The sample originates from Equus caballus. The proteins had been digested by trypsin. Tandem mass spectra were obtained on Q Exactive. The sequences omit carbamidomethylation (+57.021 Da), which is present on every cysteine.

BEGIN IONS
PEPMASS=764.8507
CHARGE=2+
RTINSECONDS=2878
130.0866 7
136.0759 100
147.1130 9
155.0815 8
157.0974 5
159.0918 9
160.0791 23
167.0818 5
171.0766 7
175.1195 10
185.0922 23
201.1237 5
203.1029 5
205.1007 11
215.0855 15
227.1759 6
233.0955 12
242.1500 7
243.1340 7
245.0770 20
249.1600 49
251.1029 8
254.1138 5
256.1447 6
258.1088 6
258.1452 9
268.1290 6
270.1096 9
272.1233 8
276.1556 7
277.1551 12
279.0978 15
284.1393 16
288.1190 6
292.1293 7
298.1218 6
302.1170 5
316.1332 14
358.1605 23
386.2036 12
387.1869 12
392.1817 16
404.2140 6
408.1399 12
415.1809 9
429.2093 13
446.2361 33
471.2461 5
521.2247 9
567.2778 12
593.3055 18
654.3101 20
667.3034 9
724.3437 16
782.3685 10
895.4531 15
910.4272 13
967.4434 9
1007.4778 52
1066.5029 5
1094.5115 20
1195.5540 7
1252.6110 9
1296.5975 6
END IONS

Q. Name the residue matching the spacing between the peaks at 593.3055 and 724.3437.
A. Here the gap is 131.0382, a match for methionine (M) with its residue mass of 131.0405.

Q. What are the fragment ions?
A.
mz,ion
175.1195,y1 +R
446.2361,y4 +PSS
593.3055,y5 +F
724.3437,y6 +M
910.4272,y7 +W
1007.4778,y8 +P
1094.5115,y9 +S
1195.5540,y10 +T
1296.5975,y11 +T
233.0955,b2 +MT
429.2093,y4-17
215.0855,b2-18
316.1332,b3-18
205.1007,a2
254.1138,internal PSS-18
272.1233,internal PSS
387.1869,internal TTSP
415.1809,internal PWM
159.0918,imm W

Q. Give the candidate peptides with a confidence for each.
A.
- MTTTSPWMFPSSR - 99%
Likely interfering peptide: LYDELLQSYQEK, 2+, precursor 764.88. Ions: y1 147.1130, y2 276.1556, b2 277.1551, b3 392.1817, y3 404.2140, b4 521.2247, y4 567.2778, y5 654.3101, y6 782.3685, y7 895.4531, y10 1252.6110